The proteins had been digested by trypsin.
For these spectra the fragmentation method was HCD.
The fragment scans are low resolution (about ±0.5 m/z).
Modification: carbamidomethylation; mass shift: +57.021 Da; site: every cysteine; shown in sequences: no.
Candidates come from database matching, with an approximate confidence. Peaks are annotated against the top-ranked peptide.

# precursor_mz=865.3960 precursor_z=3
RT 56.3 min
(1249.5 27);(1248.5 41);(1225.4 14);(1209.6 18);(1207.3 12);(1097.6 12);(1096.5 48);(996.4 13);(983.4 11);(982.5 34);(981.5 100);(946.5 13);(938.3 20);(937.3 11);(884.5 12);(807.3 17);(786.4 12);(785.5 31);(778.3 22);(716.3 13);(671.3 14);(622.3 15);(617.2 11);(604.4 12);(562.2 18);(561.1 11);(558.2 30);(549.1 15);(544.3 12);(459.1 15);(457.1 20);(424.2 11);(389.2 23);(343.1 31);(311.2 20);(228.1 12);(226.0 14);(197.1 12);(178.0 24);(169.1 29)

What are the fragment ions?
y3 +PVK 343.1 | y4 +N 457.1 | y5 +T 558.2 | y6 +I 671.3 | y7 +N 785.5 | y8 +V 884.5 | y9 +P 981.5 | y10 +D 1096.5 | y11 +L 1209.6 | b4 562.2 | b6 +DT 778.3 | b7 +C 938.3 | b10 +GTE 1225.4 | b13++ +CLD 807.3 | y2-H2O 228.1 | b10-H2O 1207.3 | b9++ or y10++ 549.1 | y7 M+1 786.4 | y9 M+1 982.5 | y10 M+1 1097.6

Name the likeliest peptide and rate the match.
- KCCLDTCGTECLDPVNITNPVK (99%)

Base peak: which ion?
Peak at m/z 981.5, assigned y9: the last 9 residues (PVNITNPVK), charge 1+.

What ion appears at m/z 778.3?
Ion b6 is the peak at m/z 778.3: the first 6 residues (KCCLDT), charge 1+.

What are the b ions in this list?
b4, b6, b7, b10 and b13.

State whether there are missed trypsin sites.
1, after K1.